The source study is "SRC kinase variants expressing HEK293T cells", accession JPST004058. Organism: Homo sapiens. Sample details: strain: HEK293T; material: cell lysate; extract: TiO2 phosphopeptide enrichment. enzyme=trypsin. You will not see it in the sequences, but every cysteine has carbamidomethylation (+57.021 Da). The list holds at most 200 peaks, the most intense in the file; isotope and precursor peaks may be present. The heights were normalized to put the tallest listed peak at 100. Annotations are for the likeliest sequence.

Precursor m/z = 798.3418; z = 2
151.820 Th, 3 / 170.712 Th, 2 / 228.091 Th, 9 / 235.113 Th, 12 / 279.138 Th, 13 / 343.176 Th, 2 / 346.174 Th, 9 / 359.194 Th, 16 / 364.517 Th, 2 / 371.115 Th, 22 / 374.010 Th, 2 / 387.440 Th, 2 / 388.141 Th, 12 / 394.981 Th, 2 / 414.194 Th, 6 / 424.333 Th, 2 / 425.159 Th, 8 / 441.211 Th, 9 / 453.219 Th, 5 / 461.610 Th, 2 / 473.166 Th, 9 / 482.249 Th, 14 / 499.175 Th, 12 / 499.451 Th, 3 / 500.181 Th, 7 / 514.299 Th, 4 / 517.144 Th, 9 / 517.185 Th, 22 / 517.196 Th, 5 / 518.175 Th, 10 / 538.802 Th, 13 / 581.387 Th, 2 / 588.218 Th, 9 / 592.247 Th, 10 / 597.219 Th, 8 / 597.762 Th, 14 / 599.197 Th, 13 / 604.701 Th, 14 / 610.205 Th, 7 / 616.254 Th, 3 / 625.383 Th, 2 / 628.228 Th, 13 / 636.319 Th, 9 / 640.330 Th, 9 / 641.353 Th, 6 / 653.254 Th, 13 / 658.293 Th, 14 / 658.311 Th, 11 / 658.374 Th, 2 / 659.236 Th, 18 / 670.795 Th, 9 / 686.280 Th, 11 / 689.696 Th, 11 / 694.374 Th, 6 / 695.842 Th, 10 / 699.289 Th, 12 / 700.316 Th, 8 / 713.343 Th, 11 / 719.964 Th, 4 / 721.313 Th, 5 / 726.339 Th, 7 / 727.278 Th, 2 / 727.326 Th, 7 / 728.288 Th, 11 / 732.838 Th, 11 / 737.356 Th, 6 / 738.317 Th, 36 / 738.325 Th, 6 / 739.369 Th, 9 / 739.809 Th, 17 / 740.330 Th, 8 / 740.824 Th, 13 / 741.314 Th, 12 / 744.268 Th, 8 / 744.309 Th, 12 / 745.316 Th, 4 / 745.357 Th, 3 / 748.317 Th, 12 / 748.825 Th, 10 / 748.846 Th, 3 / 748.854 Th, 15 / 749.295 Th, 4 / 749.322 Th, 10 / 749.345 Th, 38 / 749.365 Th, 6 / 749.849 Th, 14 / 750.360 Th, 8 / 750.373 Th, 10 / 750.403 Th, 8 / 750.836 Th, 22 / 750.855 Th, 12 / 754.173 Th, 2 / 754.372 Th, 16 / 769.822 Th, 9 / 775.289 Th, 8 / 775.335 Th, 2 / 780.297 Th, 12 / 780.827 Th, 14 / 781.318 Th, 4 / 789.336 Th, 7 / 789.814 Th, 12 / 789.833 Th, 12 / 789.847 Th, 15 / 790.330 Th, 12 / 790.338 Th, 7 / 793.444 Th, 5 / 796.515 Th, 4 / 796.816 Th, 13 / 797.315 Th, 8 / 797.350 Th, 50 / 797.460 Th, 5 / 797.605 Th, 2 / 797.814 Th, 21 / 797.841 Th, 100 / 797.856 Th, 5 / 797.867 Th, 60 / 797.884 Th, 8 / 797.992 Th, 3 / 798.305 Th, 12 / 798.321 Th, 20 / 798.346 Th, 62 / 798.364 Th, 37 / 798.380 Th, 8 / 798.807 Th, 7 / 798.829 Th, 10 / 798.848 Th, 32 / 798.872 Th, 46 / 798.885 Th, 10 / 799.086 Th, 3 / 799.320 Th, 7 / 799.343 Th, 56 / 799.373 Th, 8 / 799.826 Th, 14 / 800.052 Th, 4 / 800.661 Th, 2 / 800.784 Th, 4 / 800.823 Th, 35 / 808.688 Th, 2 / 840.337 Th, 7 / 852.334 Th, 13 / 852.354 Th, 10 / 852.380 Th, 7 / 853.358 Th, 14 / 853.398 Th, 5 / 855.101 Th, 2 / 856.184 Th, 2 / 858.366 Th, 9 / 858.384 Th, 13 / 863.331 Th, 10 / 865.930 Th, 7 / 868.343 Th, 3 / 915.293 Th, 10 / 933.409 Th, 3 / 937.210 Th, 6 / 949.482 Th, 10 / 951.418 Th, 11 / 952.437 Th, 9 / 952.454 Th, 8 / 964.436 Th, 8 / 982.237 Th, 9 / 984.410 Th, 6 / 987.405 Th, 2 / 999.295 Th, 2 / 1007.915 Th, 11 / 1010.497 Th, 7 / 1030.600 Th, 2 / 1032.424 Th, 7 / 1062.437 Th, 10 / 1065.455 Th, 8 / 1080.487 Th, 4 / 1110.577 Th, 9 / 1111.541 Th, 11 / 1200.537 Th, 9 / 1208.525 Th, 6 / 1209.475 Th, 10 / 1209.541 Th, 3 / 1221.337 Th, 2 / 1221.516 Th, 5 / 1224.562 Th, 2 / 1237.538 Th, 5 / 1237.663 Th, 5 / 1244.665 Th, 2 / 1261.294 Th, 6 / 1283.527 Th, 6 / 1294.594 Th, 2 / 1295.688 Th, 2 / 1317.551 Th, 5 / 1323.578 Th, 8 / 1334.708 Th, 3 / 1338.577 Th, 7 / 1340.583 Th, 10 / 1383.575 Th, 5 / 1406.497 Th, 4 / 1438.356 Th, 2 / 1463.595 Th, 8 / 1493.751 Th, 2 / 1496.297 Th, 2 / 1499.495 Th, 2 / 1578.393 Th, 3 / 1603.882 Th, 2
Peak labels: 514.299 (y4), 738.317 (y6), 852.354 (y7), 951.418 (y8), 1208.525 (y10), 769.822 (y13^2+), 388.141 (b4), 517.185 (b5), 744.309 (b7), 858.366 (b8), 640.330 (y6-H3PO4), 754.372 (y7-H3PO4), 933.409 (y8-H2O), 1062.437 (y9-NH3), 371.115 (b4-NH3), 499.175 (b5-H2O), 727.278 (b7-NH3), 840.337 (b8-H2O), 984.410 (b10-H3PO4), 1323.578 (b13-H3PO4), 749.345 (parent-H3PO4^2+), 789.336 (parent-H2O^2+), 789.833 (parent-NH3^2+), 500.181 (b5-H2O M+1), 745.316 (b7 M+1), 749.849 (parent-H3PO4^2+ M+1), 790.330 (parent-NH3^2+ M+1), 790.338 (parent-NH3^2+ M+1)
ID: GSNEEQVNGS(+79.97)PLER
Match probability: 0.99
Modifications: phosphorylation on S10
Elemental formula: C60H99N20O29P
Precursor error: +4.1 ppm
Explained intensity: 16%
Cleavages seen: 7 of 13
Protein: Zinc finger transcription factor Trps1 (TRPS1, Q9UHF7)
Residues: 969-982
Taxon: Homo sapiens
Order taken from the database: S2-E4, G9-S10, P11-R14